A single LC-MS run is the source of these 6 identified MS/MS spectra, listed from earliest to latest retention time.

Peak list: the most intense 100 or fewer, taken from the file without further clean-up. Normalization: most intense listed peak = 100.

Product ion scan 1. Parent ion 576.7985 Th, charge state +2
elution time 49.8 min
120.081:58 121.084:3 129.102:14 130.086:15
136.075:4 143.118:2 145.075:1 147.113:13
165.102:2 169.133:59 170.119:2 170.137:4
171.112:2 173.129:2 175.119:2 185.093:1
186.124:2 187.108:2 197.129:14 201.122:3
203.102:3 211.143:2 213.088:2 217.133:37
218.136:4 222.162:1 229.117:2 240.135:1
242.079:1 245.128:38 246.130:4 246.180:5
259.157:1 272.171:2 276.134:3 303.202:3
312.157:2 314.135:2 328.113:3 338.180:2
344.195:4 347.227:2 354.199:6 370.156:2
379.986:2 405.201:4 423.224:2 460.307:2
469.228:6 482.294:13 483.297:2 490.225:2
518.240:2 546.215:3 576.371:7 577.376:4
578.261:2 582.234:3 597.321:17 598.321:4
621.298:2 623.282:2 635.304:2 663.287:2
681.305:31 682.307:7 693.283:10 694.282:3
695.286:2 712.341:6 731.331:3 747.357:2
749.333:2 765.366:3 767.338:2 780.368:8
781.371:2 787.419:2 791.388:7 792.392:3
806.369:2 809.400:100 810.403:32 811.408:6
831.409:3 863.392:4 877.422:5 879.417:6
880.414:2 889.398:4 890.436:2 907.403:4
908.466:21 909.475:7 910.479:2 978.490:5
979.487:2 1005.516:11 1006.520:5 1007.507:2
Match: FPVPDDITVK and a sodium ion in place of a proton (+21.982 Da), position not fixed by the fragments
Probability correct: 90%
Observed mass: 1151.582 Da
Assigned peaks:
m/z 120.08: imm F
m/z 121.08: imm F M+1
m/z 129.10: y1-H2O+
m/z 130.09: y1-NH3+
m/z 147.11: y1+
m/z 169.13: internal PV-CO
m/z 170.14: internal PV-CO M+1
m/z 173.13: internal TV-CO
m/z 185.09: internal PD-CO
m/z 197.13: internal PV
m/z 201.12: internal TV
m/z 213.09: internal PD
m/z 217.13: a2+
m/z 218.14: a2+ M+1
m/z 245.13: b2+
m/z 246.13: b2+ M+1
m/z 246.18: y2+
m/z 344.20: b3+
m/z 347.23: y3+
m/z 405.20: y7++
m/z 460.31: y4+
m/z 546.22: internal PVPDD(na)
m/z 597.32: y5+
m/z 598.32: y5+ M+1
m/z 693.28: b6+
m/z 694.28: b6+ M+1
m/z 695.29: b6+ M+2
m/z 712.34: y6+
m/z 791.39: y7-H2O+
m/z 792.39: y7-H2O+ M+1
m/z 806.37: b7+
m/z 809.40: y7+
m/z 810.40: y7+ M+1
m/z 811.41: y7+ M+2
m/z 879.42: a8+
m/z 880.41: a8+ M+1
m/z 889.40: b8-H2O+
m/z 907.40: b8+
m/z 908.47: y8+
m/z 909.48: y8+ M+1
m/z 910.48: y8+ M+2
m/z 1005.52: y9+
m/z 1006.52: y9+ M+1

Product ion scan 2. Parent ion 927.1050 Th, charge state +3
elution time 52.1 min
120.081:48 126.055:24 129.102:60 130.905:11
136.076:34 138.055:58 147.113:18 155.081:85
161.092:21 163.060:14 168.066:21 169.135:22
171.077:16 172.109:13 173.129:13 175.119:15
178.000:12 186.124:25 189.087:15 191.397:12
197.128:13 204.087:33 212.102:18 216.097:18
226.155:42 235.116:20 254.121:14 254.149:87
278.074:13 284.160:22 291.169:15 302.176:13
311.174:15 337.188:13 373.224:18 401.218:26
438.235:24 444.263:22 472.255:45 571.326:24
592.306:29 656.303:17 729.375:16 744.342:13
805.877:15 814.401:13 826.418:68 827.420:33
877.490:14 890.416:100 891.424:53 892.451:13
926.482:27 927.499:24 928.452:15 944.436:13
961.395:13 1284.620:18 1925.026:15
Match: TSLPGVFAVGDANSDGSTNVPHAM(ox)FSGK
Probability correct: 90%
Formula: C119H183N33O42S; Bond coverage: 7 of 27; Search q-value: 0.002; Observed mass: 2778.293 Da
Assigned peaks:
m/z 120.08: imm F
m/z 129.10: y1-H2O+
m/z 147.11: y1+
m/z 161.09: a2+
m/z 171.08: b2-H2O+
m/z 186.12: y2-H2O+
m/z 189.09: b2+
m/z 254.15: internal PGV
m/z 284.16: b3-H2O+
m/z 291.17: y3+
m/z 302.18: b3+
m/z 311.17: internal NVP
m/z 401.22: internal PGVF
m/z 438.24: y4+
m/z 472.26: internal PGVFA
m/z 571.33: internal PGVFAV
m/z 592.31: y6-CH4SO+
m/z 656.30: y6+
m/z 826.42: y8-CH4SO+
m/z 827.42: y8-CH4SO+ M+1
m/z 890.42: y8+
m/z 891.42: y8+ M+1

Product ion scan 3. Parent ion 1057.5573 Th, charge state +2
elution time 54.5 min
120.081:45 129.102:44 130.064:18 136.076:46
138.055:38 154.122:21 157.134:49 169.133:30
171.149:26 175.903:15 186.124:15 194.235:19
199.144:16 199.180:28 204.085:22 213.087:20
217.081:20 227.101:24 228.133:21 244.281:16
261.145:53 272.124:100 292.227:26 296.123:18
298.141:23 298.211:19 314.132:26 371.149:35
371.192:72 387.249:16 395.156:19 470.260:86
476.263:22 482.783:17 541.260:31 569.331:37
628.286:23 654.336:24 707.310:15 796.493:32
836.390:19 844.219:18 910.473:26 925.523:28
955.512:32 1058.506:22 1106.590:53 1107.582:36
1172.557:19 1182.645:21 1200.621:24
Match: GDVVVVKVESTSPSEGVAIIE
Probability correct: 90%
Formula: C92H156N22O34; Bond coverage: 6 of 20; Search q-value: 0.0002; Observed mass: 2113.100 Da; Termini: one end was not made by the enzyme
Assigned peaks:
m/z 228.13: internal GVA
m/z 261.15: y2+
m/z 272.12: b3+
m/z 296.12: internal PSE-H2O
m/z 298.21: internal VVV
m/z 314.13: internal PSE
m/z 371.19: b4+
m/z 470.26: b5+
m/z 541.26: internal PSEGVA
m/z 569.33: b6+
m/z 796.49: b8+
m/z 1182.65: b12-H2O+

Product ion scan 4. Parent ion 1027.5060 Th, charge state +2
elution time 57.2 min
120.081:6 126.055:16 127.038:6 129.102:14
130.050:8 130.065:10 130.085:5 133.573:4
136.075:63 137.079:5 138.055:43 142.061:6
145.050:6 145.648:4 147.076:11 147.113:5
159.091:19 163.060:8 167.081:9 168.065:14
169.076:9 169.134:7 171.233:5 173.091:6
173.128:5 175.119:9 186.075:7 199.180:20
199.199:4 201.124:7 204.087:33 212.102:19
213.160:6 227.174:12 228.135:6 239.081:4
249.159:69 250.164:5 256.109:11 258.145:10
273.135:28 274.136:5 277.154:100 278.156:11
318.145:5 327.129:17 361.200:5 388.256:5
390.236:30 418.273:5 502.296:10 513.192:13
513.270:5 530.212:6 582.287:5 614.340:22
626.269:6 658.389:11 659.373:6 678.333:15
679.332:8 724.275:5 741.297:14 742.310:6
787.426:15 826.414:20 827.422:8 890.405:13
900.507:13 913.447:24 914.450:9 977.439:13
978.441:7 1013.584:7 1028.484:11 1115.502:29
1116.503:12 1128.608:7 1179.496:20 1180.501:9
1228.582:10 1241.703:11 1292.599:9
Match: NWPNDGEIDIIEGVNLQK
Probability correct: 90%
Formula: C90H140N24O31; Bond coverage: 9 of 17; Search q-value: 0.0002; From protein: Probable endo-1,3(4)-beta-glucanase AFUA_2G14360 (AFUA_2G14360, Q4X084); Observed mass: 2052.997 Da
Assigned peaks:
m/z 129.10: y1-H2O+
m/z 130.09: y1-NH3+
m/z 147.11: y1+
m/z 159.09: imm W
m/z 258.15: y2-NH3+
m/z 273.14: a2+
m/z 274.14: a2+ M+1
m/z 388.26: y3+
m/z 502.30: y4+
m/z 658.39: y6+
m/z 787.43: y7+
m/z 900.51: y8+
m/z 1013.58: y9+
m/z 1128.61: y10+
m/z 1241.70: y11+

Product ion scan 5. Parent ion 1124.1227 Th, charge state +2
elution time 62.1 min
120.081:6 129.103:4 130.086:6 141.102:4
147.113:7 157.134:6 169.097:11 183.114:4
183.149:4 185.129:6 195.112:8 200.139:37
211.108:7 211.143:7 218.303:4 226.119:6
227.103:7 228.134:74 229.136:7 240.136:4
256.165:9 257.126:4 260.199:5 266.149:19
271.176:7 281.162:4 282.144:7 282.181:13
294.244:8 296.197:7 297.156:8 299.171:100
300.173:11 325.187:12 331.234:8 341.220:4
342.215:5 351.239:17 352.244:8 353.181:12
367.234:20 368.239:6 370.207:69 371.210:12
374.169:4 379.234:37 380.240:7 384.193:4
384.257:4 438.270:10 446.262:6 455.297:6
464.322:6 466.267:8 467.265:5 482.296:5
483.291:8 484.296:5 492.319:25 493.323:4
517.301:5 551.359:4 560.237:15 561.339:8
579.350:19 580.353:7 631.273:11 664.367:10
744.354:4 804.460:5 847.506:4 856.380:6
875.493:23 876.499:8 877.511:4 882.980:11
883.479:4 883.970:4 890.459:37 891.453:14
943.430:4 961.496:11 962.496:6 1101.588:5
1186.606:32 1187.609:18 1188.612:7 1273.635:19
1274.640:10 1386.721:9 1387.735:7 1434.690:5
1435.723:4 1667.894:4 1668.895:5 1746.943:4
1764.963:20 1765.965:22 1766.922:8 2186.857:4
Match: NLAALPPAILSPQAPEFADALK
Probability correct: 99%
Formula: C104H167N25O30; Bond coverage: 16 of 21; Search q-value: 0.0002; From protein: Laccase abr2 (abr2, E9RBR0); Observed mass: 2246.231 Da; Termini: one end was not made by the enzyme
Assigned peaks:
m/z 120.08: imm F
m/z 129.10: y1-H2O+
m/z 130.09: y1-NH3+
m/z 141.10: internal PA-CO
m/z 147.11: y1+
m/z 157.13: internal LA-CO
m/z 169.10: internal PA
m/z 183.15: internal LP-CO
m/z 185.13: internal LA
m/z 195.11: internal PP
m/z 200.14: a2+
m/z 211.11: b2-NH3+
m/z 211.14: internal LP
m/z 226.12: internal PQ
m/z 227.10: internal PE
m/z 228.13: b2+
m/z 229.14: b2+ M+1
m/z 256.17: internal LAA
m/z 260.20: y2+
m/z 266.15: internal PPA
m/z 271.18: a3+
m/z 281.16: b3-H2O+
m/z 282.14: b3-NH3+
m/z 282.18: internal ALP
m/z 297.16: internal PQA
m/z 299.17: b3+
m/z 300.17: b3+ M+1
m/z 331.23: y3+
m/z 342.22: a4+
m/z 353.18: b4-NH3+
m/z 370.21: b4+
m/z 371.21: b4+ M+1
m/z 374.17: internal PEF
m/z 379.23: internal ALPP
m/z 380.24: internal ALPP M+1
m/z 446.26: y4+
m/z 455.30: a5+
m/z 466.27: b5-NH3+
m/z 482.30: internal PAILS
m/z 483.29: b5+
m/z 484.30: b5+ M+1
m/z 492.32: internal PPAIL
m/z 493.32: internal PPAIL M+1
m/z 517.30: y5+
m/z 560.24: internal PEFAD
m/z 579.35: internal PPAILS
m/z 580.35: internal PPAILS M+1
m/z 631.27: internal PEFADA
m/z 664.37: y6+
m/z 882.98: y17++
m/z 883.48: y17++ M+1
m/z 890.46: y8+
m/z 961.50: y9+
m/z 962.50: y9+ M+1
m/z 1186.61: y11+
m/z 1187.61: y11+ M+1
m/z 1188.61: y11+ M+2
m/z 1273.64: y12+
m/z 1274.64: y12+ M+1
m/z 1386.72: y13+
m/z 1387.74: y13+ M+1
m/z 1667.89: y16+
m/z 1668.90: y16+ M+1
m/z 1746.94: y17-H2O+
m/z 1764.96: y17+
m/z 1765.97: y17+ M+1

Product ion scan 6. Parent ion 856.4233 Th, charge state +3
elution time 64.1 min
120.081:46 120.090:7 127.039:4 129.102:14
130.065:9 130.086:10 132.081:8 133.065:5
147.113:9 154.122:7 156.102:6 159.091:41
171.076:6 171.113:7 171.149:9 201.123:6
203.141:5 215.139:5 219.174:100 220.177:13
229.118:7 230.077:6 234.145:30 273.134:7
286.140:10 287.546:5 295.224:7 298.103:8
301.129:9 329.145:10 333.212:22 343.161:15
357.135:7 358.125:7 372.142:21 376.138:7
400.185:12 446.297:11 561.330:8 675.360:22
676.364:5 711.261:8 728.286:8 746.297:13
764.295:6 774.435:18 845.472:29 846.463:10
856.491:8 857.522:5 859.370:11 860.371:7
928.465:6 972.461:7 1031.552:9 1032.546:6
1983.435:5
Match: QGESSSTSIILDGFNWAVNDIVSK
Probability correct: 90%
Formula: C112H175N29O40; Bond coverage: 10 of 23; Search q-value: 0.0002; Observed mass: 2566.248 Da; Termini: one end was not made by the enzyme
Assigned peaks:
m/z 120.08: imm F
m/z 129.10: y1-H2O+
m/z 130.09: y1-NH3+
m/z 147.11: y1+
m/z 159.09: imm W
m/z 171.11: internal AV
m/z 201.12: internal SI
m/z 215.14: y4-NH3++
m/z 229.12: internal LD
m/z 230.08: internal ND
m/z 234.15: y2+
m/z 273.13: internal NW-CO
m/z 286.14: internal LDG
m/z 298.10: b3-NH3+
m/z 301.13: internal NW
m/z 329.15: internal VND
m/z 333.21: y3+
m/z 343.16: internal NDI
m/z 400.19: internal AVND
m/z 446.30: y4+
m/z 561.33: y5+
m/z 675.36: y6+
m/z 676.36: y6+ M+1
m/z 746.30: b8-H2O+
m/z 764.30: b8+
m/z 774.44: y7+
m/z 845.47: y8+
m/z 859.37: b9-H2O+
m/z 860.37: b9-H2O+ M+1
m/z 972.46: b10-H2O+
m/z 1031.55: y9+

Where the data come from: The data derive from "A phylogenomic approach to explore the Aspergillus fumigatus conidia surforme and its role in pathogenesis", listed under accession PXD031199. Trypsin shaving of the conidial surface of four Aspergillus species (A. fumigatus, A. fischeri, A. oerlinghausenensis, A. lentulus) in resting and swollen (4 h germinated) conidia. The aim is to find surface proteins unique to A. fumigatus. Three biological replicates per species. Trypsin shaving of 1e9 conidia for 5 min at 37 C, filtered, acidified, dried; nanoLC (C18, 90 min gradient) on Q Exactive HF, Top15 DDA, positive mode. Proteins were proteolysed with trypsin. Data were collected on Q Exactive HF.